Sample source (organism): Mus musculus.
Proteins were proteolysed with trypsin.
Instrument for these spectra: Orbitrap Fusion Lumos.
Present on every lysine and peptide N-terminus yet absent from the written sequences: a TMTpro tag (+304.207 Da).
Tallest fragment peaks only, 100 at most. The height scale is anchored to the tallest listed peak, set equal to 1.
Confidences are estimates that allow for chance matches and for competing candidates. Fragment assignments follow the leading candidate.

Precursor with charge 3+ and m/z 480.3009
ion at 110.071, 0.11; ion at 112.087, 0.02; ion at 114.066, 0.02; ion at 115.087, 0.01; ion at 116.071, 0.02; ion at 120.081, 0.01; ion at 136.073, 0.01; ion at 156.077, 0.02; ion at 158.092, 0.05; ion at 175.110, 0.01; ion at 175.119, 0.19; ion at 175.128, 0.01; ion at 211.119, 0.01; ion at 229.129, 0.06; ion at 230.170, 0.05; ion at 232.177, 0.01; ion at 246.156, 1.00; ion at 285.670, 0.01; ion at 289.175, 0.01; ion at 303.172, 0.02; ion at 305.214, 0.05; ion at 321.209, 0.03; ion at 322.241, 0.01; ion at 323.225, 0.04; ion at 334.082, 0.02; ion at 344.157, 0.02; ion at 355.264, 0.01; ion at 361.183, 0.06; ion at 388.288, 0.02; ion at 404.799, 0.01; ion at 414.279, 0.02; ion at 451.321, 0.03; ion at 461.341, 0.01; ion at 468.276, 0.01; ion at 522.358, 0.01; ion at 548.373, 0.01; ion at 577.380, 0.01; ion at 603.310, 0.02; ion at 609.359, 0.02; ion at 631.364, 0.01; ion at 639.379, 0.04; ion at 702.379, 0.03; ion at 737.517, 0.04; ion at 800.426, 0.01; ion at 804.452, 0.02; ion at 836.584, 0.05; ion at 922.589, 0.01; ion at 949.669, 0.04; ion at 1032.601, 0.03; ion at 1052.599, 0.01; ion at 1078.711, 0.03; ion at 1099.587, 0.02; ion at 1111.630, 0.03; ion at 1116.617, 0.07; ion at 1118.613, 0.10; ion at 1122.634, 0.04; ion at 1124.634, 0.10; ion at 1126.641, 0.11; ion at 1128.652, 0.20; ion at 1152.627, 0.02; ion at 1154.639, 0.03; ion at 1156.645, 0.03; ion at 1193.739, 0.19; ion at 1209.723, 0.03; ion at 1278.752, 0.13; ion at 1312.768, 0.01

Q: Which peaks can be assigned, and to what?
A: y1 at 175.119; y2 at 246.156; y3 at 361.183; y5 at 603.310; y6 at 702.379; b1 at 737.517; b2 at 836.584; b3 at 949.669; b4 at 1078.711; b5 at 1193.739; y1-NH3 at 158.092; y2-NH3 at 229.129; y3-NH3 at 344.157; immonium R-NH3 at 112.087; intact tag at 305.214

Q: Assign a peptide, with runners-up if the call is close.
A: KVLEDAR, secure, 99%

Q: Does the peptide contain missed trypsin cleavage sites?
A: 1; cleavage was missed after K1.

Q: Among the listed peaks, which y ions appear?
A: y1, y2, y3, y5 and y6.

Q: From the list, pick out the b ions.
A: b1, b2, b3, b4 and b5.

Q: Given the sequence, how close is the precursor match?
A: Referenced to the computed m/z of 480.3006, the error is +0.6 ppm.